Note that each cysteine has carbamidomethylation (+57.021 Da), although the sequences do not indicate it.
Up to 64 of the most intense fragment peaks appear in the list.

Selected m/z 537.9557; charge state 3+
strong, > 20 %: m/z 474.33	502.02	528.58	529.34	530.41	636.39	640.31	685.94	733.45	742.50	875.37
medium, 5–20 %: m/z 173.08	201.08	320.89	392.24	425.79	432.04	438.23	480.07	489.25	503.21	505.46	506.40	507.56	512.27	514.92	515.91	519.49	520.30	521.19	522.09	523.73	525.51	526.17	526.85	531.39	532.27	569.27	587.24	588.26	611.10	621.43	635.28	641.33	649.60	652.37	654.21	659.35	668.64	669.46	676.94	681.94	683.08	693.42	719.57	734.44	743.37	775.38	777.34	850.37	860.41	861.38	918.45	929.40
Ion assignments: 640.31 = y5, 621.43 = y10++, 685.94 = y11++ +E, 742.50 = y12++ +L, 676.94 = b11++ or y11-H2O++, 733.45 = b12++ or y12-H2O++, 532.27 = p-H2O+++, 641.33 = y5 iso1
Putative peptide: KLENLCTIHENIK
Chance of being right: 99%
Monoisotopic mass: 1610.8450 Da | Precursor error: +0.2 ppm | Explained intensity: 17%

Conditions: The analysed material came from Magallana gigas. Sample details: material: gill mitochondria; extract: phosphoprotein-enriched mitochondrial proteins. Proteins were cut into peptides with trypsin. Expect fragment mass errors of up to 0.5 m/z.